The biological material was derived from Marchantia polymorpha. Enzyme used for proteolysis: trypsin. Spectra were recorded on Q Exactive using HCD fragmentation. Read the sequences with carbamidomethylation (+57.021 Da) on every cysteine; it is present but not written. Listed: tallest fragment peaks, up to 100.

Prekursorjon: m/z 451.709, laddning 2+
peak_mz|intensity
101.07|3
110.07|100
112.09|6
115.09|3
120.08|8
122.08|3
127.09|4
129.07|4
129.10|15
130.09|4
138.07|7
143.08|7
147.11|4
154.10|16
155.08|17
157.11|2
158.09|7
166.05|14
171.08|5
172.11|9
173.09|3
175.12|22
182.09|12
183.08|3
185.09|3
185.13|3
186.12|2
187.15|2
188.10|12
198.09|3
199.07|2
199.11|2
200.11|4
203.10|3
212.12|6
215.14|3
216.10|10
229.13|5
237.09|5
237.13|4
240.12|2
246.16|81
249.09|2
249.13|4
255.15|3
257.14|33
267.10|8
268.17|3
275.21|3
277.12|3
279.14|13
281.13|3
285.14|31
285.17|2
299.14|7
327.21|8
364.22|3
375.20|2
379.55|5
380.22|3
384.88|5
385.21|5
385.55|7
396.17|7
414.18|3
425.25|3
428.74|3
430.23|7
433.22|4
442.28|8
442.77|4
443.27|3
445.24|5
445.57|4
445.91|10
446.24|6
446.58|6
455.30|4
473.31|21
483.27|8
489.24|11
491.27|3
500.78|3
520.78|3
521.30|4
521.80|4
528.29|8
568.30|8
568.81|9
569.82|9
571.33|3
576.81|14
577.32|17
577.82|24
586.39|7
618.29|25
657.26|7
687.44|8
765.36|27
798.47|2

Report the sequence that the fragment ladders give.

The precursor appears at m/z 451.709 with charge 2+; its neutral mass is 901.403 Da.

y series (read from the C-terminus; start 19.018, water plus a proton):
y1 175.12: +156.10 = R
y2 246.16: +71.04 = A
y? 489.24: +243.08 = a gap that could be D + Q, or E + N
y? 618.29: +129.05 = E
y? 765.36: +147.07 = F
Spacing between the final y ion and MH+: 137.05 = H

b series (read from the N-terminus; start 1.007, a proton):
b2 285.14: +284.13 = a gap that could be F + H
b3 414.18: +129.04 = E
b? 657.26: +243.08 = a gap that could be D + Q, or E + N
Delta (MH+ - H2O - last b): 227.14 = a gap that could be A + R, or L/I + N, or Q + V

Partial sequence: HFE<243.08>AR.

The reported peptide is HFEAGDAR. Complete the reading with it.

Gap 243.08 -> AGD (243.086)
The peptide's calculated mass is 901.404 Da.

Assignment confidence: very likely, 95%
Interpreted peaks:
- 101.07: int. AG-CO
- 110.07: imm(H)
- 112.09: imm(R-NH3)
- 120.08: imm(F)
- 129.07: int. AG
- 157.11: y1-H2O
- 158.09: y1-NH3
- 175.12: y1
- 229.13: y2-NH3
- 246.16: y2
- 249.13: int. FE-CO
- 257.14: a2
- 277.12: int. FE
- 285.14: b2
- 396.17: b3-H2O
- 414.18: b3
- 489.24: y5
- 618.29: y6
- 657.26: b6
- 765.36: y7